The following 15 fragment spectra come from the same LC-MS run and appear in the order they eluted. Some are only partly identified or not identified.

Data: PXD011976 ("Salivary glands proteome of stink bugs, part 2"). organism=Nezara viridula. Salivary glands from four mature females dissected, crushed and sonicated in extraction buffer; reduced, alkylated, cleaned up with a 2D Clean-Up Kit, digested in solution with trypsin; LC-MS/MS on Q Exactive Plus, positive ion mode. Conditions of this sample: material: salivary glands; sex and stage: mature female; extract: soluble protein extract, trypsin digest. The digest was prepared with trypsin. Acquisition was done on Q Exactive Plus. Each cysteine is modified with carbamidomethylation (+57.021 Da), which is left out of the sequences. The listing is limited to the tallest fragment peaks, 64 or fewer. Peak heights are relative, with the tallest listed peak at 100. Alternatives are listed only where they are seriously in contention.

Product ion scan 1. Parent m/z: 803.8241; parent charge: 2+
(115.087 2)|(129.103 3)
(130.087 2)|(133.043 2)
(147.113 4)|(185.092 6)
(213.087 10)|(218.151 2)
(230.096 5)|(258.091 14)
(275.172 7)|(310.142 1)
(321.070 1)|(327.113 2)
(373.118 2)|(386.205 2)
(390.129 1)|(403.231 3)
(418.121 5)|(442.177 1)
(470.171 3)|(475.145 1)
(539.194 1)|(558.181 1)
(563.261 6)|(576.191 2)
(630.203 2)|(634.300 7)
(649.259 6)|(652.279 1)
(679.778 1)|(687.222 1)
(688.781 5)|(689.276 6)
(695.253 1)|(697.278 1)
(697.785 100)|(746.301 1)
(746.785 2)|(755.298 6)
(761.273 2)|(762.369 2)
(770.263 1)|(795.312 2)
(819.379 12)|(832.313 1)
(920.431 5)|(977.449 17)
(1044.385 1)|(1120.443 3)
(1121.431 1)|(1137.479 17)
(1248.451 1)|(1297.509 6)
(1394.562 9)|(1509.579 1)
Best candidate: DPCPGTCGINAECR
Match probability: 0.80
Could also be: DPCPGCTGINAECR (0.10)
Two adjacent residues could be the other way round.
Explained peaks, taking the likeliest candidate: y7 819.379 | y10 +GTC 1137.479 | y12 +CP 1394.562 | y12²⁺ 697.785 | b2 +DP 213.087 | b3 +C 373.118 | b4 +P 470.171 | y10-NH3 1120.443 | y12-H2O²⁺ 688.781 | y12-NH3²⁺ 689.276 | b7-H2O 770.263 | a2 185.092 | a4 442.177 | precursor-NH3²⁺ 795.312 | PC-CO internal 230.096 | PC internal 258.091 | Imm-C(cam) 133.043

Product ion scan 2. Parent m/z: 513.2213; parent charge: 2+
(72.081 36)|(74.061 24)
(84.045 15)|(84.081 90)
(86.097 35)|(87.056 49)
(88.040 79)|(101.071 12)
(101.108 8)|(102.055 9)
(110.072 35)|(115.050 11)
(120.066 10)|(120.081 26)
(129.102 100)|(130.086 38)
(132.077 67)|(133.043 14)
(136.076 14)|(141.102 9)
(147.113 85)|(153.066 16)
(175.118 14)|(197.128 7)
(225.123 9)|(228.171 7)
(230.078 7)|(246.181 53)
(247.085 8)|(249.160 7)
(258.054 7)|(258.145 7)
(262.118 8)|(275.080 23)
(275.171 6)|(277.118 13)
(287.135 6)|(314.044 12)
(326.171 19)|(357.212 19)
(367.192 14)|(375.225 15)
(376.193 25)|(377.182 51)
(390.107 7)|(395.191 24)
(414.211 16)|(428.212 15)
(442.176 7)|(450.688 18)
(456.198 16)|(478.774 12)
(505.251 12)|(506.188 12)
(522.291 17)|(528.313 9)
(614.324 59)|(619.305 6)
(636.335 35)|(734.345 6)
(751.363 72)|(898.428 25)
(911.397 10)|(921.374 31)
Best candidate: NCDNFEVK
Match probability: 0.99
Molecular formula: C42H64N12O16S
Calculated mass: 1024.4284 Da
Explained intensity: 56%
Explained peaks: y1 +K 147.113 | y2 +V 246.181 | y3 +E 375.225 | y4 +F 522.291 | y5 +N 636.335 | y6 +D 751.363 | y7 +C 911.397 | y7²⁺ 456.198 | b2 +NC 275.080 | b3 +D 390.107 | y1-H2O 129.102 | y1-NH3 130.086 | y2-H2O 228.171 | y3-H2O 357.212 | y5-NH3 619.305 | b2-NH3 258.054 | a1 87.056 | a2 247.085 | DNFE internal 506.188 | Imm-V 72.081 | Imm-E-H2O 84.045 | Imm-K-NH3 84.081 | Imm-D 88.040 | Imm-K 101.108 | Imm-E 102.055 | Imm-F 120.081 | Imm-C(cam) 133.043

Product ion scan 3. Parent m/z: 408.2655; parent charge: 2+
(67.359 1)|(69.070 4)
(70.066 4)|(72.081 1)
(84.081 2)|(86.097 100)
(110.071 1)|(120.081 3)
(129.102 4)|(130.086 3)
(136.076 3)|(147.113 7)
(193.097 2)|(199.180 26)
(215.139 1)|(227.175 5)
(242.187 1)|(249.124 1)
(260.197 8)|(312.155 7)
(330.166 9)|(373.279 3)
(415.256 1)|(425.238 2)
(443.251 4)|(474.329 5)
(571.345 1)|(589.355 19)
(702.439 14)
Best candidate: ILDTLLK
Match probability: 0.60
Could also be: LIDTIIK (0.35)
The sequence fits with Ile and with Leu.
Explained peaks, taking the likeliest candidate: y1 +K 147.113 | y2 +L 260.197 | y3 +L 373.279 | y4 +T 474.329 | y5 +D 589.355 | y6 +L 702.439 | b2 +IL 227.175 | b4 +DT 443.251 | y1-H2O 129.102 | y1-NH3 130.086 | y2-H2O 242.187 | y5-H2O 571.345 | b4-H2O 425.238 | a2 199.180 | a4 415.256 | TL internal 215.139 | LDT-H2O internal 312.155 | LDT internal 330.166 | Imm-K-NH3 84.081 | Imm-L/I 86.097

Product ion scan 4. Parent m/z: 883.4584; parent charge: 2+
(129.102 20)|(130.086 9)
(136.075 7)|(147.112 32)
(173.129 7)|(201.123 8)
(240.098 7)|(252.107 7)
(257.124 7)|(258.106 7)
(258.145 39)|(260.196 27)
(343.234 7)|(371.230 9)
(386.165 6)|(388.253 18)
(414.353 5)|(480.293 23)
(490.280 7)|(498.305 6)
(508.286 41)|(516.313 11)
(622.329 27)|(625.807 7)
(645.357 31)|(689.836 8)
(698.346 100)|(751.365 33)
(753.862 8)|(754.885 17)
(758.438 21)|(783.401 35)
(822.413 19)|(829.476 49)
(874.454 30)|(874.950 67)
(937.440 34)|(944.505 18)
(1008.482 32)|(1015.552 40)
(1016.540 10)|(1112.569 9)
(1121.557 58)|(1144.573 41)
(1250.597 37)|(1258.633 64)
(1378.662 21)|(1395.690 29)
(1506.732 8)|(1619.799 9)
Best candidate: SLGLHNEADAIEQQIK
Match probability: 0.99
Molecular formula: C75H124N22O27
Calculated mass: 1764.9006 Da
Explained intensity: 97%
Explained peaks: y1 +K 147.112 | y2 +I 260.196 | y3 +Q 388.253 | y4 +Q 516.313 | y5 +E 645.357 | y6 +I 758.438 | y7 +A 829.476 | y8 +D 944.505 | y9 +A 1015.552 | y10 +E 1144.573 | y11 +N 1258.633 | y12 +H 1395.690 | y12²⁺ 698.346 | y13²⁺ +L 754.885 | y14²⁺ +G 783.401 | b2 +SL 201.123 | b3 +G 258.145 | b4 +L 371.230 | b5 +H 508.286 | b6 +N 622.329 | b7 +E 751.365 | b8 +A 822.413 | b9 +D 937.440 | b10 +A 1008.482 | b11 +I 1121.557 | b12 +E 1250.597 | b12²⁺ 625.807 | b13 +Q 1378.662 | b13²⁺ 689.836 | b14 +Q 1506.732 | b14²⁺ 753.862 | b15 +I 1619.799 | y1-H2O 129.102 | y1-NH3 130.086 | y4-H2O 498.305 | b5-H2O 490.280 | a2 173.129 | a4 343.234 | a5 480.293 | precursor-H2O²⁺ 874.454 | precursor-NH3²⁺ 874.950 | EQ-H2O internal 240.098 | HN internal 252.107 | QQ internal 257.124 | EQ internal 258.106 | EQQ internal 386.165

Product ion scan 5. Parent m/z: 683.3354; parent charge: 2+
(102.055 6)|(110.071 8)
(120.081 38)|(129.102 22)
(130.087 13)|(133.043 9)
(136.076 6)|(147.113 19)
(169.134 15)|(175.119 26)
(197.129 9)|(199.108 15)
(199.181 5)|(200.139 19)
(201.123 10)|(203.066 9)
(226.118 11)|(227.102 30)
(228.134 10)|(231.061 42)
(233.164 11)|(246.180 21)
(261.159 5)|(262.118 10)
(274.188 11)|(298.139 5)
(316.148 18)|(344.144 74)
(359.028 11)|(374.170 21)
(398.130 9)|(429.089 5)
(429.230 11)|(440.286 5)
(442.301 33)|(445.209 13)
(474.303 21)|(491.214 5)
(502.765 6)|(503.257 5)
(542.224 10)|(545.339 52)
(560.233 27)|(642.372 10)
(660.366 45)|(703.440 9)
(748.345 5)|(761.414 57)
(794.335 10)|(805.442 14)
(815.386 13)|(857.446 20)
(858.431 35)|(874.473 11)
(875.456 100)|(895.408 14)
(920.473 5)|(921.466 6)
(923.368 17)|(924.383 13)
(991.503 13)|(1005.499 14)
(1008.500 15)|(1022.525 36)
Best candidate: DDLFDTNASIVR
Match probability: 0.99
Molecular formula: C58H92N16O22
Calculated mass: 1364.6572 Da
Explained intensity: 47%
Explained peaks: y1 +R 175.119 | y2 +V 274.188 | y4 +SI 474.303 | y5 +A 545.339 | y8 +DTN 875.456 | y9 +F 1022.525 | b2 +DD 231.061 | b3 +L 344.144 | b4 +F 491.214 | y8-H2O 857.446 | y8-NH3 858.431 | y8-H2O²⁺ 429.230 | y9-NH3 1005.499 | y9-H2O²⁺ 502.765 | y9-NH3²⁺ 503.257 | a2 203.066 | a3 316.148 | SI internal 201.123 | LF-CO internal 233.164 | LF internal 261.159 | Imm-F 120.081

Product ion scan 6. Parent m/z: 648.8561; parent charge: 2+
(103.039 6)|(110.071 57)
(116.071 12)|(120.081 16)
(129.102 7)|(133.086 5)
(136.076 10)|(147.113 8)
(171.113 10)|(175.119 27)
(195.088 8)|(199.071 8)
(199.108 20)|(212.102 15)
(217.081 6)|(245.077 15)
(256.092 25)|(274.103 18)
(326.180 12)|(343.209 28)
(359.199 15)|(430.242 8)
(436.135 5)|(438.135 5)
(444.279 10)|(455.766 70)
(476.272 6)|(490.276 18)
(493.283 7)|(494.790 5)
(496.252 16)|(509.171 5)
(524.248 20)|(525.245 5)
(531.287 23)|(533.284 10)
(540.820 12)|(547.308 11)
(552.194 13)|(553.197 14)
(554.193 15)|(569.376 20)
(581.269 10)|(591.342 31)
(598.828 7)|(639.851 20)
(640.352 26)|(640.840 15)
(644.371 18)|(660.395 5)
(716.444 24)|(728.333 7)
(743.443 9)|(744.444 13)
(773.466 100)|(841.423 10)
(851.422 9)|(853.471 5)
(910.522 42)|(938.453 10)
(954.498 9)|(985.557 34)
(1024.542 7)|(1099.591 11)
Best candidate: DTGLHGFILPAR
Match probability: 0.99
Molecular formula: C59H93N17O16
Calculated mass: 1295.6986 Da
Explained intensity: 61%
Explained peaks: y1 +R 175.119 | y3 +PA 343.209 | y5 +IL 569.376 | y6 +F 716.444 | y7 +G 773.466 | y8 +H 910.522 | y8²⁺ 455.766 | y10²⁺ +GL 540.820 | y11²⁺ +T 591.342 | b2 +DT 217.081 | b3 +G 274.103 | b5 +LH 524.248 | b6 +G 581.269 | b7 +F 728.333 | b8 +I 841.423 | b9 +L 954.498 | y3-NH3 326.180 | b2-H2O 199.071 | b3-H2O 256.092 | a5 496.252 | precursor-H2O²⁺ 639.851 | GL internal 171.113 | HG internal 195.088 | Imm-H 110.071 | Imm-F 120.081 | precursor-H2O²⁺ 13C 640.352

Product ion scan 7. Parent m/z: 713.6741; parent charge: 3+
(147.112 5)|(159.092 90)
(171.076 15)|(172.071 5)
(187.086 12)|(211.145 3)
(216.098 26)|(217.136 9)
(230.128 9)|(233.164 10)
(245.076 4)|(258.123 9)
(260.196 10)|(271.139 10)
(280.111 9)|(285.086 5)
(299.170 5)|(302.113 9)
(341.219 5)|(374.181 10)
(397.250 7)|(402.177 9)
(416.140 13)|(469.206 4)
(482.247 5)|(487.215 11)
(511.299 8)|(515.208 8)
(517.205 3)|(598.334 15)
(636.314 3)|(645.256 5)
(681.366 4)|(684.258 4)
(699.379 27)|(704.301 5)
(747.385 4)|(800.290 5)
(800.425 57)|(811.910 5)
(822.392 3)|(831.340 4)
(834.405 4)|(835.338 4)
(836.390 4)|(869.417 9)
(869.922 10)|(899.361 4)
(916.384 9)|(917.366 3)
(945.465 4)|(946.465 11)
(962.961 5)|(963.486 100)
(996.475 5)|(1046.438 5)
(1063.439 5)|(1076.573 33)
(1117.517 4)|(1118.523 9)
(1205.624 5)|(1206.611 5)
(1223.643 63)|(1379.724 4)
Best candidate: SGAWDENGVFIYTTSNHIK
Match probability: 0.99
Molecular formula: C96H139N25O31
Calculated mass: 2138.0069 Da
Explained intensity: 79%
Explained peaks: y1 +K 147.112 | y2 +I 260.196 | y3 +H 397.250 | y4 +N 511.299 | y5 +S 598.334 | y6 +T 699.379 | y7 +T 800.425 | y8 +Y 963.486 | y8²⁺ 482.247 | y9 +I 1076.573 | y10 +F 1223.643 | y12 +GV 1379.724 | y13²⁺ +N 747.385 | y14²⁺ +E 811.910 | y15²⁺ +D 869.417 | b3 +SGA 216.098 | b4 +W 402.177 | b5 +D 517.205 | b9 916.384 | b10 +F 1063.439 | y6-H2O 681.366 | y8-H2O 945.465 | y8-NH3 946.465 | y10-H2O 1205.624 | y10-NH3 1206.611 | b8-NH3 800.290 | b9-NH3 899.361 | a4 374.181 | NG internal 172.071 | AW-CO internal 230.128 | DE internal 245.076 | AW internal 258.123 | NGV internal 271.139 | WD internal 302.113 | DENG internal 416.140 | Imm-W 159.092 | y15²⁺ 13C 869.922

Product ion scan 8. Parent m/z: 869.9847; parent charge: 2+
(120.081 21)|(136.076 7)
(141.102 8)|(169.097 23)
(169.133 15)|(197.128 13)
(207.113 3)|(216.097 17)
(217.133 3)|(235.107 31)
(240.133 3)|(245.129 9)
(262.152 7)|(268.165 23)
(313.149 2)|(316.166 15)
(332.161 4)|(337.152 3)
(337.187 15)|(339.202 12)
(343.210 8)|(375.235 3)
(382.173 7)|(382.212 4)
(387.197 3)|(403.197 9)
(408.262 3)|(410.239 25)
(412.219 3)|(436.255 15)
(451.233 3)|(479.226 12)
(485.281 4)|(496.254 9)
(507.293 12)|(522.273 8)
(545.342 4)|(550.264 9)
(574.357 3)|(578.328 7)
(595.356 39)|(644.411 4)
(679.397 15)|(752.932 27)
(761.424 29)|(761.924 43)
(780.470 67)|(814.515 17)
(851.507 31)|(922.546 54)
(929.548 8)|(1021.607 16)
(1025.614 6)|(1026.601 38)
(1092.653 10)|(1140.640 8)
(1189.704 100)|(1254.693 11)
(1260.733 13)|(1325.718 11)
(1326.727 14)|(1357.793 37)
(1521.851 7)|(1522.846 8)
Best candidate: YAFPAPAVAAPVVAAPAR
Match probability: 0.99
Molecular formula: C83H127N21O20
Calculated mass: 1737.9566 Da
Explained intensity: 75%
Explained peaks: y3 +PAR 343.210 | y5 +AA 485.281 | y8 +PVV 780.470 | y9 +A 851.507 | y10 +A 922.546 | y11 +V 1021.607 | y12 +A 1092.653 | y13 +P 1189.704 | y13²⁺ 595.356 | y14 +A 1260.733 | y15 +P 1357.793 | y15²⁺ 679.397 | y16²⁺ +F 752.932 | b2 +YA 235.107 | b3 +F 382.173 | b4 +P 479.226 | b5 +A 550.264 | b13 1254.693 | b14 +A 1325.718 | a2 207.113 | a4 451.233 | a5 522.273 | PA-CO internal 141.102 | PA internal 169.097 | PV-CO internal 169.133 | PV internal 197.128 | FP-CO internal 217.133 | APA internal 240.133 | FP internal 245.129 | PAV internal 268.165 | AFP internal 316.166 | PAPA internal 337.187 | APAV internal 339.202 | PAVAA internal 410.239 | PAPAV internal 436.255 | PAPAVA internal 507.293 | Imm-F 120.081 | Imm-Y 136.076 | b14 13C 1326.727

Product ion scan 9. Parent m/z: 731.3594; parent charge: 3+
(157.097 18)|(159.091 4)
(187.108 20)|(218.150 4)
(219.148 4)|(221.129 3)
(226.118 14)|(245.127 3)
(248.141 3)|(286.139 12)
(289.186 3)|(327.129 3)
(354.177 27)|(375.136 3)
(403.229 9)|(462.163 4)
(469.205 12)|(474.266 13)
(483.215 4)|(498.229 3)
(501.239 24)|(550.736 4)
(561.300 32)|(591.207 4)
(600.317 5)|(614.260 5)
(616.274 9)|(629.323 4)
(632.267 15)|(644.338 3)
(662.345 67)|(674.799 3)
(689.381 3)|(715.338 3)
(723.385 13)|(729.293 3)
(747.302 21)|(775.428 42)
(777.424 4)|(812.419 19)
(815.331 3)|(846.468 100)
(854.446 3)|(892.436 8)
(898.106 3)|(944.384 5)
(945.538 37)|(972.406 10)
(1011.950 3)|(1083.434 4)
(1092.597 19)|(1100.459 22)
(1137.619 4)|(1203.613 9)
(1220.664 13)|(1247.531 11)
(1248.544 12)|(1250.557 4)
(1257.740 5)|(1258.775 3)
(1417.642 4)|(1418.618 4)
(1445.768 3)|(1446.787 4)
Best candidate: GVESGAMDPQQFVAITSANAAK
Match probability: 0.99
Molecular formula: C93H150N26O33S
Calculated mass: 2191.0579 Da
Explained intensity: 75%
Explained peaks: y2 +AK 218.150 | y3 +A 289.186 | y4 +N 403.229 | y5 +A 474.266 | y6 +S 561.300 | y7 +T 662.345 | y8 +I 775.428 | y9 +A 846.468 | y10 +V 945.538 | y11 +F 1092.597 | y12 +Q 1220.664 | y14 +PQ 1445.768 | y14²⁺ 723.385 | b2 +GV 157.097 | b3 +E 286.139 | b7 632.267 | b8 +D 747.302 | b10 +PQ 972.406 | b11 +Q 1100.459 | b12 +F 1247.531 | b14 +VA 1417.642 | y7-H2O 644.338 | b6-H2O 483.215 | b7-H2O 614.260 | b8-H2O 729.293 | b11-NH3 1083.434 | PQ internal 226.118 | PQQ internal 354.177 | DPQQ internal 469.205 | PQQFV internal 600.317 | b12 13C 1248.544

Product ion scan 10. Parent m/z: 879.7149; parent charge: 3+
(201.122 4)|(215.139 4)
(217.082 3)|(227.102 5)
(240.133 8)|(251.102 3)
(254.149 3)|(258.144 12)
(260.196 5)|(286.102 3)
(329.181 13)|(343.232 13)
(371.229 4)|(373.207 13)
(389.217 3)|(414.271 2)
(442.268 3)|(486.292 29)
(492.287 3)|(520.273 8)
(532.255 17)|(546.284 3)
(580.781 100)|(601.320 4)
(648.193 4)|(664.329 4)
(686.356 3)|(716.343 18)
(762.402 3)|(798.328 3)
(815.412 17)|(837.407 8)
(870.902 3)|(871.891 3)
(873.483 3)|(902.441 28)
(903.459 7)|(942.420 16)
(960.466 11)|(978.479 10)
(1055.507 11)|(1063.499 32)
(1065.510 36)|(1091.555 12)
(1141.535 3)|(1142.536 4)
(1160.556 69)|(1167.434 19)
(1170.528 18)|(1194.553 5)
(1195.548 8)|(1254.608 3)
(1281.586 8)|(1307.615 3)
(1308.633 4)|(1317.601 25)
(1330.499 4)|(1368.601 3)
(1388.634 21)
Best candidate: FLQMCADDADYFPPESEEFAVR
Match probability: 0.90
Molecular formula: C117H165N27O39S2
Calculated mass: 2636.1199 Da
Explained intensity: 38%
Explained peaks: y4 492.287 | y7 +SEE 837.407 | y9 +PE 1063.499 | y9²⁺ 532.255 | y10 +P 1160.556 | y10²⁺ 580.781 | y11 +F 1307.615 | b3 +FLQ 389.217 | b10 1167.434 | b11 +Y 1330.499 | y10-H2O 1142.536

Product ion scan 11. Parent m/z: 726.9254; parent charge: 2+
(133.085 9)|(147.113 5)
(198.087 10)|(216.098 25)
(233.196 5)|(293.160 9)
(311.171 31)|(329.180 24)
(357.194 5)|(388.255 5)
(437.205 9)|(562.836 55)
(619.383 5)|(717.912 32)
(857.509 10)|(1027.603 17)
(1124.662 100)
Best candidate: QSLPGLNEILAGIK
Match probability: 0.90
Molecular formula: C65H113N17O20
Calculated mass: 1451.8348 Da
Explained intensity: 90%
Explained peaks: y1 +K 147.113 | y4 +AGI 388.255 | y8 857.509 | y10 +GL 1027.603 | y11 +P 1124.662 | y11²⁺ 562.836 | y12²⁺ +L 619.383 | b2 +QS 216.098 | b3 +L 329.180 | b2-H2O 198.087 | b3-H2O 311.171 | precursor-H2O²⁺ 717.912

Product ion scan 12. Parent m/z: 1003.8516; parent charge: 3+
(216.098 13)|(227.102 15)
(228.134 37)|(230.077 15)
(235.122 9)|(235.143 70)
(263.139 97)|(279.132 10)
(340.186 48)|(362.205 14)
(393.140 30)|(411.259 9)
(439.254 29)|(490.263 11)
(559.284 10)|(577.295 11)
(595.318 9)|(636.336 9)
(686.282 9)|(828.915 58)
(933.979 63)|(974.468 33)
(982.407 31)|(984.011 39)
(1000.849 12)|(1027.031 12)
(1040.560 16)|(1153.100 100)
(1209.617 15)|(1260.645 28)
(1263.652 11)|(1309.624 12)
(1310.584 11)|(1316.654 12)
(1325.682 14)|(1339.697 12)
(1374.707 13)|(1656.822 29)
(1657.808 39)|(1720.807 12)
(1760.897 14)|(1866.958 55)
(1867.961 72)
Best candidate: YVVQSQPELVPLPHLSDDEEFIDIVK
Match probability: 0.90
Molecular formula: C138H213N31O44
Calculated mass: 3008.5383 Da
Explained intensity: 66%
Explained peaks: y11 1309.624 | y14 +PHL 1656.822 | y14²⁺ 828.915 | y16 +PL 1866.958 | y16²⁺ 933.979 | y20²⁺ 1153.100 | y22²⁺ +SQ 1260.645 | b2 +YV 263.139 | b3 +V 362.205 | b4 +Q 490.263 | b5 +S 577.295 | b5-H2O 559.284 | a2 235.143 | QS internal 216.098 | PE internal 227.102 | VQ internal 228.134 | PEL internal 340.186 | PELV internal 439.254 | y16 13C 1867.961

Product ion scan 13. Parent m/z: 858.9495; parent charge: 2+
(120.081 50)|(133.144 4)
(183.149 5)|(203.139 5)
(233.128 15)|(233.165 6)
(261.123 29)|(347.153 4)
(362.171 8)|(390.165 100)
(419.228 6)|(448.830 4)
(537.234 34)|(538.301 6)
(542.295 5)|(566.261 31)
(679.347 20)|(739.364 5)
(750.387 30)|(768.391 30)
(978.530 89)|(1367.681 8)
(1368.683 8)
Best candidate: EPPIM(+15.99)LAPIPYEFIA
Match probability: 0.90
Molecular formula: C83H125N15O22S
Calculated mass: 1715.8844 Da
Explained intensity: 89%
Explained peaks: y2 +IA 203.139 | y6 739.364 | b7 768.391 | b9 +PI 978.530 | b12 +PYE 1367.681 | b4-H2O 419.228 | b5-H2O 566.261 | b6-H2O 679.347 | b7-H2O 750.387 | IM(+15.99) internal 261.123 | PYE internal 390.165 | PYEF internal 537.234 | PIM(+15.99)LA internal 542.295 | Imm-F 120.081 | b12 13C 1368.683

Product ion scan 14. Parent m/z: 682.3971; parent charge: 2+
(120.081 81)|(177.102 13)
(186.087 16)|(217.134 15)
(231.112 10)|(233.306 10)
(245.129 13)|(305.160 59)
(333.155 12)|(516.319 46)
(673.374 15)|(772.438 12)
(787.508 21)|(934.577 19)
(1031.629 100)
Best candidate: AGGFPFLAMIVLK
Match probability: 0.90
Molecular formula: C67H106N14O14S
Calculated mass: 1362.7734 Da
Explained intensity: 90%
Explained peaks: y7 787.508 | y8 +F 934.577 | y9 +P 1031.629 | y9²⁺ 516.319 | b3 +AGG 186.087 | b4 +F 333.155 | a4 305.160 | FP-CO internal 217.134 | FP internal 245.129 | PFLAMI internal 673.374 | Imm-F 120.081

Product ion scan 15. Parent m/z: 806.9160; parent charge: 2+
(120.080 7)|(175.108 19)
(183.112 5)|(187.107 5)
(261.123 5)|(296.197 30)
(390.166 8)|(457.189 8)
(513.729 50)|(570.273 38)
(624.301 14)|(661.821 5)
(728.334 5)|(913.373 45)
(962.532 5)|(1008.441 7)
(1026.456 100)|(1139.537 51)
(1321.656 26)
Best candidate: SPNPDICELIISVVG
Match probability: 0.90
Molecular formula: C70H117N17O24S
Calculated mass: 1611.8178 Da
Explained intensity: 62%
Explained peaks: y2 +VG 175.108 | b6 624.301 | b8 +CE 913.373 | b9 +L 1026.456 | b10 +I 1139.537 | b9-H2O 1008.441 | b12-H2O 1321.656 | SV internal 187.107